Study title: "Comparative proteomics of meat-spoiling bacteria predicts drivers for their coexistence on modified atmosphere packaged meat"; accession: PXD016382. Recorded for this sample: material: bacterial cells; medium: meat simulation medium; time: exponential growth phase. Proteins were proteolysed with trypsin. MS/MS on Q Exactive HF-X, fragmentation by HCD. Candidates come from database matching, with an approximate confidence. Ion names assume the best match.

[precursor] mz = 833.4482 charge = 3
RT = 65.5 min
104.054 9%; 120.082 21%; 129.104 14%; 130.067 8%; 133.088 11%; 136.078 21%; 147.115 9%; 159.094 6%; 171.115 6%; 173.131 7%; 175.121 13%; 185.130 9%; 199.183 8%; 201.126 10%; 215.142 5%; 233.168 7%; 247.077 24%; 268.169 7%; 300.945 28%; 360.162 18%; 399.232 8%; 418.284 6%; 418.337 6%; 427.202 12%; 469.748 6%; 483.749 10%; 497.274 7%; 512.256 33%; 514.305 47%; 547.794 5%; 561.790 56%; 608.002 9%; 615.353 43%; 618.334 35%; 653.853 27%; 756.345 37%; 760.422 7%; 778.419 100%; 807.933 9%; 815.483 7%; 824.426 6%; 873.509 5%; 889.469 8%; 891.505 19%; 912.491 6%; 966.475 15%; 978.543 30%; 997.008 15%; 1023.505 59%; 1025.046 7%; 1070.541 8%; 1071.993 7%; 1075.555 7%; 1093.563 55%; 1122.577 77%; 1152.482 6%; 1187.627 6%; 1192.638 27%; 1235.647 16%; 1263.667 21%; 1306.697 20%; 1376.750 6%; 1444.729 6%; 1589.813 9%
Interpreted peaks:
ion	m/z
y1 +R	175.12
y4 +PIE	514.31
y5 +T	615.35
y6 +Y	778.42
y7 +I	891.51
y8 +S	978.54
y9 +D	1093.56
y10 +V	1192.64
y11 +A	1263.67
y12 +L	1376.75
b6	756.35
b7^2+ +P	427.20
b8 +I	966.48
b8^2+	483.75
b9 +G	1023.51
b9^2+	512.26
b10 +V	1122.58
b10^2+	561.79
b11^2+ +L	618.33
b12 +A	1306.70
b12^2+	653.85
y4-17	497.27
y9-18	1075.56
b15-18	1589.81
internal-IG	171.12
internal-SI-28	173.13
internal-LA	185.13
internal-SI	201.13
internal-PIG	268.17
imm M	104.05
imm Y	136.08
Proposed peptides:
* [Gln->pyro-Glu]-QLRDEMPIGVLAVDSIYTPIER 0.99
PTMs: cyclisation to pyroglutamate on the N-terminus
Molecular formula: C111H180N28O35S
Precursor mass error: +13.6 ppm
Share of listed intensity explained: 72%
Cleavages seen: 14 of 21
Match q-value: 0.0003
Protein match: DNA-directed RNA polymerase subunit alpha (rpoA, A0AB35G077)
Protein positions: 154-175
Precursor neutral mass: 2497.323 Da